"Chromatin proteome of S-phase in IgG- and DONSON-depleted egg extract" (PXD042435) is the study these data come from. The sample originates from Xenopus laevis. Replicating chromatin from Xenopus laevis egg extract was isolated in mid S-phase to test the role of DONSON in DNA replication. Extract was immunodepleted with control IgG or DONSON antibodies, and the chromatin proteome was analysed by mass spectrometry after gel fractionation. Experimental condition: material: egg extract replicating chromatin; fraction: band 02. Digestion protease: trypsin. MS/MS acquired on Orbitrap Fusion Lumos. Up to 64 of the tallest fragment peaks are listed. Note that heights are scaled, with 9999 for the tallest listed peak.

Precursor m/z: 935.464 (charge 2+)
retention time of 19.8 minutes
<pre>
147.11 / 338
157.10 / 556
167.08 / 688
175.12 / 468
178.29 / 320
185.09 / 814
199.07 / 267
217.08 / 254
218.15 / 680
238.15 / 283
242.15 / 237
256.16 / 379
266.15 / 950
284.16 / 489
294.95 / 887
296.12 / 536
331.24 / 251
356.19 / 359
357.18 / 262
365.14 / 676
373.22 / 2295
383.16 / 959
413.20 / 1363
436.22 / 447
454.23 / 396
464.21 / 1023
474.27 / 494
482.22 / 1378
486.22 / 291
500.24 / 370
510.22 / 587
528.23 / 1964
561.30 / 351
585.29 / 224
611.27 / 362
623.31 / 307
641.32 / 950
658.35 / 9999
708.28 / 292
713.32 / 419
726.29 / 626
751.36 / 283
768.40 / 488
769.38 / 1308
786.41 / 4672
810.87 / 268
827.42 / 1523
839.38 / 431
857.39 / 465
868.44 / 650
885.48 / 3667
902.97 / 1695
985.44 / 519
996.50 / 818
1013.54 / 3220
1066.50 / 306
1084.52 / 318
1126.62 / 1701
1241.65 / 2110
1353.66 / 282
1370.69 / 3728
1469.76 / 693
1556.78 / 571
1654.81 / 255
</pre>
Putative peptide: ESPSVEDLQVQPSTPTR
Confidence: secure
Chemical formula: C78H128N22O31 | Monoisotopic mass: 1868.9116 Da | Explained intensity: 84% | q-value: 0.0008 | Measured neutral mass: 1868.913 Da
Assignments:
- 175.12: y1
- 373.22: y3
- 474.27: y4
- 561.30: y5
- 658.35: y6
- 786.41: y7
- 885.48: y8
- 1013.54: y9
- 1126.62: y10
- 1241.65: y11
- 1370.69: y12
- 1469.76: y13
- 1556.78: y14
- 827.42: y15 2+
- 217.08: b2
- 500.24: b5
- 857.39: b8
- 985.44: b9
- 1084.52: b10
- 356.19: y3-NH3
- 641.32: y6-NH3
- 768.40: y7-H2O
- 769.38: y7-NH3
- 996.50: y9-NH3
- 1353.66: y12-NH3
- 199.07: b2-H2O
- 296.12: b3-H2O
- 383.16: b4-H2O
- 482.22: b5-H2O
- 611.27: b6-H2O
- 726.29: b7-H2O
- 839.38: b8-H2O
- 1066.50: b10-H2O
- 157.10: int SP-CO
- 167.08: int SP-H2O
- 185.09: int SP
- 242.15: int LQ
- 266.15: int PSV-H2O
- 284.16: int PSV
- 357.18: int DLQ
- 413.20: int PSVE
- 486.22: int EDLQ
- 528.23: int PSVED